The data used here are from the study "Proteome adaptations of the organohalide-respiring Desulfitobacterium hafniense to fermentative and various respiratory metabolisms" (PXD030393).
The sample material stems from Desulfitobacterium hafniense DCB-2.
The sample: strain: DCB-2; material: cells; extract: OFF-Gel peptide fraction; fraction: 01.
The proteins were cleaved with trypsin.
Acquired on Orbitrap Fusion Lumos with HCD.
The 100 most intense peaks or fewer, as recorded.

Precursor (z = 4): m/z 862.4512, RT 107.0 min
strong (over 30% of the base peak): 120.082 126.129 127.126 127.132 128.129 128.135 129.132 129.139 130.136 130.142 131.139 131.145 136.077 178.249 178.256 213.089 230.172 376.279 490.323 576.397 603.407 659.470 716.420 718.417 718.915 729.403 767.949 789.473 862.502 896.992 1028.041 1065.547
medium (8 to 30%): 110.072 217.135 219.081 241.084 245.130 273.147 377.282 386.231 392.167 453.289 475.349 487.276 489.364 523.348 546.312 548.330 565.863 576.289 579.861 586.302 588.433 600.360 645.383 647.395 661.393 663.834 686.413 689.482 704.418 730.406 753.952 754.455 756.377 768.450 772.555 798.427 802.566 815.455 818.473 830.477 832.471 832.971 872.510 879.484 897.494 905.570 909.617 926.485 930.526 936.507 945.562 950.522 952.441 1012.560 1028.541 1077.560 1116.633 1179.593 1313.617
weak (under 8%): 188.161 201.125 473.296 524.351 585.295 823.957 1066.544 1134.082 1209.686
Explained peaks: 376.279 y1 +K(tmt) | 490.323 y2 +N | 603.407 y3 +L | 789.473 y5 +AD | 936.507 y6 +M(ox) | 905.570 b3 +(tmt)-W(kyn)QK(tmt) | 453.289 b3 2+ | 579.861 b6 2+ +PGV | 661.393 b7 2+ +Y | 718.417 b8 2+ +N | 767.949 b9 2+ +V | 832.471 b10 2+ +E | 896.992 b11 2+ +E | 1028.041 b13 2+ +FD | 1134.082 b15 2+ +PD | 473.296 y2-NH3 | 386.231 y5-H2O 2+ | 872.510 y6-CH4SO | 1116.633 y8-CH4SO | 823.957 b10-NH3 2+ | 392.167 internal-PFM(ox) | 120.082 imm(F) | 136.077 imm(Y) | 230.172 intact tag | 126.129 tag reporter | 127.126 tag reporter | 127.132 tag reporter | 128.129 tag reporter | 128.135 tag reporter | 129.132 tag reporter | 129.139 tag reporter | 130.136 tag reporter | 130.142 tag reporter | 131.139 tag reporter | 131.145 tag reporter | 377.282 y1 isotope | 718.915 b8 2+ isotope | 768.450 b9 2+ isotope | 832.971 b10 2+ isotope | 897.494 b11 2+ isotope | 1028.541 b13 2+ isotope
Top hit: (tmt)-W(kyn)QK(tmt)PGVYNVEEFDPDPFM(ox)ADLNK(tmt)
Certainty: 0.90
Modifications: a TMT 6/10/11-plex tag on the N-terminus, oxidation to kynurenine on W1, a TMT 6/10/11-plex tag on K3, oxidation on M18 and a TMT 6/10/11-plex tag on K23
Elemental formula: C149[13C]12H239N32[15N]3O46S
Calculated mass: 3445.7473 Da
Mass error: +8.2 ppm
Explained intensity: 58%
Cleavages seen: 14 of 22
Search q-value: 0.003
Species: Desulfitobacterium hafniense
Neutral mass: 3445.776 Da
Stretches of unproven order: W1-K3, P4-V6, F12-D13, P14-D15, P16-F17, A19-D20